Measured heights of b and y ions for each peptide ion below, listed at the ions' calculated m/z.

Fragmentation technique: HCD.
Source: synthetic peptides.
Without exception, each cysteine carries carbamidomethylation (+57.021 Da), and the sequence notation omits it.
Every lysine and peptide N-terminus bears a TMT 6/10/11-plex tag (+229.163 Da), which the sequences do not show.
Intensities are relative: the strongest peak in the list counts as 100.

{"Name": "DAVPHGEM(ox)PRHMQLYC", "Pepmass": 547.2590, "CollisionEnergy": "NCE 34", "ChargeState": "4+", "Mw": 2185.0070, "mass_to_charge": [179.0485, 342.1118, 345.1971, 375.2108, 403.7216, 416.2343, 445.8941, 468.2429, 491.5804, 515.3027, 535.2606, 541.7606, 577.9467, 612.3555, 615.6414, 668.3375, 736.8669, 749.4144, 802.3872, 866.4164, 1004.4902], "abundance": [100, 17, 19, 15, 9, 17, 2, 10, 18, 56, 24, 5, 81, 6, 8, 6, 11, 3, 10, 9, 1], "annotation": ["y1", "y2", "b1", "b5 2+", "b6 2+", "b2", "b10 3+", "b7 2+", "b11 3+", "b3", "b12 3+", "b8 2+", "b13 3+", "b4", "b14 3+", "b10 2+", "b11 2+", "b5", "b12 2+", "b13 2+", "b15 2+"]}

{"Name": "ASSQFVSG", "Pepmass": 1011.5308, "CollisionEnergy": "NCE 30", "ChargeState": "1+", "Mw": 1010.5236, "mass_to_charge": [301.2073, 388.2393, 475.2714, 603.3300, 750.3984, 849.4668, 936.4988], "abundance": [24, 22, 24, 75, 100, 68, 22], "annotation": ["b1", "b2", "b3", "b4", "b5", "b6", "b7"]}

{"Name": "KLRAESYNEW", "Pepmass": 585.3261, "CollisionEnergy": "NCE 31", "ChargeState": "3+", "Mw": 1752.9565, "mass_to_charge": [205.0972, 528.8502, 572.3661, 653.8978, 710.9193, 775.4406], "abundance": [23, 9, 10, 24, 100, 87], "annotation": ["y1", "b5 2+", "b6 2+", "b7 2+", "b8 2+", "b9 2+"]}

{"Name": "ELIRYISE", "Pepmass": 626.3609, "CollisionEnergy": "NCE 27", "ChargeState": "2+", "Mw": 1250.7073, "mass_to_charge": [148.0604, 235.0925, 348.1765, 359.2128, 371.2447, 452.7763, 472.2969, 509.3184, 511.2399, 552.8344, 585.3809, 667.3409, 780.4250, 893.5091], "abundance": [19, 95, 7, 65, 65, 36, 32, 78, 10, 100, 28, 17, 18, 29], "annotation": ["y1", "y2", "y3", "b1", "b4 2+", "b5 2+", "b2", "b6 2+", "y4", "b7 2+", "b3", "y5", "y6", "y7"]}

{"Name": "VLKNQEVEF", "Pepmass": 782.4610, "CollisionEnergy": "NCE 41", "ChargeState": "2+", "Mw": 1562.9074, "mass_to_charge": [166.0863, 295.1288, 329.2386, 442.3227, 457.3154, 521.3447, 585.8660, 635.4002, 699.9215, 799.5806, 913.6235, 1041.6821, 1122.5992, 1170.7247, 1235.6833], "abundance": [6, 1, 49, 28, 24, 49, 100, 14, 10, 4, 12, 5, 5, 5, 6], "annotation": ["y1", "y2", "b1", "b2", "b4 2+", "b5 2+", "b6 2+", "b7 2+", "b8 2+", "b3", "b4", "b5", "y7", "b6", "y8"]}

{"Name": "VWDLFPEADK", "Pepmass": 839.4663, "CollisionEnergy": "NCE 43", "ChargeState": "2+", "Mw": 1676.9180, "mass_to_charge": [329.2386, 376.2757, 491.3027, 515.3179, 562.3398, 630.3448, 691.3824, 743.4290, 788.4351, 890.4974, 935.5035, 1048.5876, 1116.5928, 1163.6146, 1349.6938], "abundance": [48, 57, 10, 10, 17, 100, 4, 24, 36, 9, 7, 4, 1, 2, 2], "annotation": ["b1", "y1", "y2", "b2", "y3", "b3", "y4", "b4", "y5", "b5", "y6", "y7", "b7", "y8", "y9"]}

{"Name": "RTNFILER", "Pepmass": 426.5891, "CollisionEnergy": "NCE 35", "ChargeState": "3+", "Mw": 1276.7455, "mass_to_charge": [175.1190, 193.6393, 209.1264, 244.1631, 301.1846, 304.1616, 339.2027, 374.7188, 386.2713, 417.2456, 431.2608, 487.3190, 487.8029, 530.3297, 552.3242, 601.3619, 677.3981, 748.4304, 791.4410, 861.5144, 892.4887, 974.5984], "abundance": [77, 8, 1, 3, 15, 17, 1, 30, 2, 100, 38, 6, 21, 38, 15, 2, 14, 12, 8, 8, 8, 2], "annotation": ["y1", "b1 2+", "y3 2+", "b2 2+", "b3 2+", "y2", "y5 2+", "b4 2+", "b1", "y3", "b5 2+", "b2", "b6 2+", "y4", "b7 2+", "b3", "y5", "b4", "y6", "b5", "y7", "b6"]}

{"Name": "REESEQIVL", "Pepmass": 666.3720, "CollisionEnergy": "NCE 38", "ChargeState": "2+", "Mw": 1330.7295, "mass_to_charge": [132.1019, 231.1703, 366.1979, 430.7192, 494.7485, 551.2905, 600.8247, 644.3565, 860.4312, 988.4897, 1101.5737], "abundance": [2, 7, 1, 16, 100, 38, 12, 1, 6, 17, 6], "annotation": ["y1", "y2", "b4 2+", "b5 2+", "b6 2+", "b7 2+", "b8 2+", "b3", "b5", "b6", "b7"]}